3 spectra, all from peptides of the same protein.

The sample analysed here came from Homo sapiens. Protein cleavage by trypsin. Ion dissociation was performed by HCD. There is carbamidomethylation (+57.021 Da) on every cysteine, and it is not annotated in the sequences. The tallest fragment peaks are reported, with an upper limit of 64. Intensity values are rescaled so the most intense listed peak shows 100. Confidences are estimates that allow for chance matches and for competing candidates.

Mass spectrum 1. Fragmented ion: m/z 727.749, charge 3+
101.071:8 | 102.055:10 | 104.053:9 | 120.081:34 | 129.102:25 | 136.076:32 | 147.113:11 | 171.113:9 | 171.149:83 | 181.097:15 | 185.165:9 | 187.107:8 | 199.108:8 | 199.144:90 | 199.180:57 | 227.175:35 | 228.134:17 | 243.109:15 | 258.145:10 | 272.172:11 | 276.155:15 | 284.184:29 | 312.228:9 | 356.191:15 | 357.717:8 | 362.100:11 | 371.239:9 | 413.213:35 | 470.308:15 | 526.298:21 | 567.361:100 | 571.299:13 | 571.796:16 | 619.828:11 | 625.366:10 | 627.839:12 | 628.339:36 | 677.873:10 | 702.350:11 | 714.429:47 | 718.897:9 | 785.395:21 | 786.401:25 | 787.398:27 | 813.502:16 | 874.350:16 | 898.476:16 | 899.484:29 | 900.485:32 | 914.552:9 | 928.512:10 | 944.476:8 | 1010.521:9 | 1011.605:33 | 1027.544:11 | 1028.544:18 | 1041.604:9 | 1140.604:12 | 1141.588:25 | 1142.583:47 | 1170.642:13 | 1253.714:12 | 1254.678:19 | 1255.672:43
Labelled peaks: 104.053 = immonium M | 120.081 = immonium F | 199.180 = a2 | 227.175 = b2 | 272.172 = y2 | 284.184 = y5²⁺ | 357.717 = y6²⁺ | 362.100 = internal MDD | 371.239 = y3 | 470.308 = y4 | 567.361 = y5 | 714.429 = y6 | 813.502 = y7 | 914.552 = y8 | 928.512 = b8 | 1011.605 = y9 | 1041.604 = b9 | 1170.642 = b10 | 1253.714 = y11
Putative peptide: LLMDDLKVLQ[+0.9840]PTVFPVVPR
Certainty: 99%

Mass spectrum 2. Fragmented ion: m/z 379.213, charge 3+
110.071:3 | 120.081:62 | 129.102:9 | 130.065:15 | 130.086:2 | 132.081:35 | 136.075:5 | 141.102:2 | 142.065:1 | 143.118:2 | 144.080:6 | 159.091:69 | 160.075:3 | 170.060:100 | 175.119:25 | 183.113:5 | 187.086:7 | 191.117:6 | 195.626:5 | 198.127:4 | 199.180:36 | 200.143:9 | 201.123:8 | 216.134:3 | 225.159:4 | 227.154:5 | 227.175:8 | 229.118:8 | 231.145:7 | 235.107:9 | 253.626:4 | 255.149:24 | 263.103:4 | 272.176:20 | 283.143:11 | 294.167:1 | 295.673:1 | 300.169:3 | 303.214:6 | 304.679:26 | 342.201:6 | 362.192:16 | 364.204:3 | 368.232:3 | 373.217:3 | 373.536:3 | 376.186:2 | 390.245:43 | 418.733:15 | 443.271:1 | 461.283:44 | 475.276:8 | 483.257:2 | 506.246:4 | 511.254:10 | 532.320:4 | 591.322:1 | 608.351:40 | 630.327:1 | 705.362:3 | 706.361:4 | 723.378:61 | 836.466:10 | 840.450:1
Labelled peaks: 120.081 = immonium F | 159.091 = immonium W | 175.119 = y1 | 195.626 = y3²⁺ | 199.180 = internal LL-CO | 201.123 = internal LD-CO | 216.134 = internal SK | 227.175 = internal LL | 229.118 = internal LD | 231.145 = y4²⁺ | 235.107 = internal DF-CO | 263.103 = internal DF | 272.176 = a2 | 295.673 = y5-H2O²⁺ | 300.169 = b2 | 303.214 = y2 | 304.679 = y5²⁺ | 342.201 = internal LLD | 362.192 = y6²⁺ | 373.536 = parent-NH3³⁺ | 376.186 = internal LDF | 390.245 = y3 | 418.733 = y7²⁺ | 443.271 = y4-H2O | 461.283 = y4 | 475.276 = y8²⁺ | 591.322 = y5-NH3 | 608.351 = y5 | 705.362 = y6-H2O | 723.378 = y6 | 836.466 = y7
Putative peptide: WLLDFASKR
Certainty: 99%

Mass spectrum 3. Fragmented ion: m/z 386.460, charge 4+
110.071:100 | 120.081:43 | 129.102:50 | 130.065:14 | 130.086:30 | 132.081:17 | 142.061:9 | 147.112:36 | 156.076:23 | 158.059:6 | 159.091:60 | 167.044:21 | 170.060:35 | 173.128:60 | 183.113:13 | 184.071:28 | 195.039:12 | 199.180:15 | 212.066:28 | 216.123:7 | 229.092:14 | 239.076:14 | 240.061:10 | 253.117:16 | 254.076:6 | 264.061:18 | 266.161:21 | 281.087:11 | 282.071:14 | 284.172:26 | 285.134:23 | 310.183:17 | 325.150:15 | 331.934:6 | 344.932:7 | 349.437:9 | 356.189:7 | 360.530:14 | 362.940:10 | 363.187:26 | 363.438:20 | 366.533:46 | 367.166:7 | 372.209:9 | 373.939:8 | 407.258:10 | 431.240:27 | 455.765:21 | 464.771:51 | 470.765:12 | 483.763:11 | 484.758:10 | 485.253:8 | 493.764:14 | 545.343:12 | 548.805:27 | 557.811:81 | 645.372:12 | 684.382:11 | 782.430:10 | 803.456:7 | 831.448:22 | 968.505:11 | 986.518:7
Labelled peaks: 110.071 = immonium H | 120.081 = immonium F | 129.102 = y1-H2O | 130.086 = y1-NH3 | 147.112 = y1 | 159.091 = immonium W | 212.066 = b2-NH3 | 216.123 = y3²⁺ | 229.092 = b2 | 266.161 = y2-H2O | 284.172 = y2 | 285.134 = internal FH | 310.183 = y7³⁺ | 372.209 = y8³⁺ | 407.258 = y6²⁺ | 431.240 = y3 | 455.765 = y7-H2O²⁺ | 464.771 = y7²⁺ | 548.805 = y8-H2O²⁺ | 557.811 = y8²⁺
Putative peptide: NNSLWDRLIFHK
Certainty: 99%

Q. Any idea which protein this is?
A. Long-chain-fatty-acid--CoA ligase 1 (ACSL1, P33121).

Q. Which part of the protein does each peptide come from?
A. LLMDDLKVLQPTVFPVVPR (350-368), WLLDFASKR (388-396), NNSLWDRLIFHK (408-419).

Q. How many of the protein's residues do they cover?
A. The peptides include 40 of the 698 residues of the protein (6%).